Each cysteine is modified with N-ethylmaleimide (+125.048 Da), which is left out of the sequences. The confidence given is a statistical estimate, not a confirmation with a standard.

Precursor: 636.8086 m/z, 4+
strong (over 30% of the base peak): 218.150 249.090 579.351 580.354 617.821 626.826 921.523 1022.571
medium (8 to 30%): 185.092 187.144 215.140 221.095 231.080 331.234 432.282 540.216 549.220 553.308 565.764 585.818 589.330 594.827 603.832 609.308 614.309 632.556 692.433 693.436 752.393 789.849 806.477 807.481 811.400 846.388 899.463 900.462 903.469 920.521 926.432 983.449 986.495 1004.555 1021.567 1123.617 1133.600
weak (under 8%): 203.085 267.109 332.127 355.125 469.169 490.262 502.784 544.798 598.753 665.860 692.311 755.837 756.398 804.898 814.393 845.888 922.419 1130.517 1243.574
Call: EHNKDDM[Oxidation]QTVVNTIFSHSQVAK
Posterior probability: 60%
Alternative assignments: something else (prob. 40%)
Observed mass: 2543.205 Da
Assignments: [(218.150, "y2 +AK"), (756.398, "y7"), (903.469, "y8 +F"), (665.860, "y12++"), (267.109, "b2 +EH"), (549.220, "b9-H2O++"), (598.753, "b10-H2O++"), (755.837, "b13-H2O++"), (632.556, "parent-NH3++++")]
Probable co-eluting peptide: M[Oxidation]TTNNIFTIAK, charge 2, m/z 635.33; its peaks: b2 249.090, y3 331.234, y4 432.282, y5 579.351, y6 692.433, y7 806.477, y8 920.521, y9 1021.567

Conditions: Material from Drosophila melanogaster was analysed. Recorded for this sample: strain: S2R+; material: cells; genotype: control knockdown (lacZ dsRNA). Protease for the digest: trypsin. Spectra were recorded on Q Exactive Plus using HCD fragmentation.